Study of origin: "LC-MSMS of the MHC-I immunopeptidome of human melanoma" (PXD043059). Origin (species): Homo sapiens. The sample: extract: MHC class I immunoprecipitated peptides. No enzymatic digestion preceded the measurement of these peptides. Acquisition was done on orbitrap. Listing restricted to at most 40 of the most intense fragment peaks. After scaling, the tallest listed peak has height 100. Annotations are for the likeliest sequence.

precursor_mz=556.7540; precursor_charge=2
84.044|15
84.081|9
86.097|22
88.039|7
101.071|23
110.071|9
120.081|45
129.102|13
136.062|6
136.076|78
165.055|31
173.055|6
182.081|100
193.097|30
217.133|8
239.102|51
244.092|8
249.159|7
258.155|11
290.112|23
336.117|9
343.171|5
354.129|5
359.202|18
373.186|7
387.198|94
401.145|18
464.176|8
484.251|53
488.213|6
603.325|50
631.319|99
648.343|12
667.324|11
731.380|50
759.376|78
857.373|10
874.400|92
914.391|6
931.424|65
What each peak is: 182.081 (y1) | 239.102 (y2) | 354.129 (y3) | 258.155 (b2) | 387.198 (b3) | 484.251 (b4) | 631.319 (b5) | 759.376 (b6) | 874.400 (b7) | 931.424 (b8) | 336.117 (y3-H2O) | 464.176 (y4-H2O) | 857.373 (b7-NH3) | 914.391 (b8-NH3) | 359.202 (a3) | 603.325 (a5) | 731.380 (a6) | 173.055 (int. DG) | 244.092 (int. QD) | 373.186 (int. PFQ) | 488.213 (int. PFQD) | 84.044 (Imm-E-H2O) | 88.039 (Imm-D) | 101.071 (Imm-Q) | 120.081 (Imm-F) | 136.076 (Imm-Y)
Best match: RTEPFQDGY (very high, 99%)
Molecular formula: C49H69N13O17
Theoretical neutral mass: 1111.4934 Da
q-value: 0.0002
Protein's organism: Homo sapiens
Precursor neutral mass: 1111.493 Da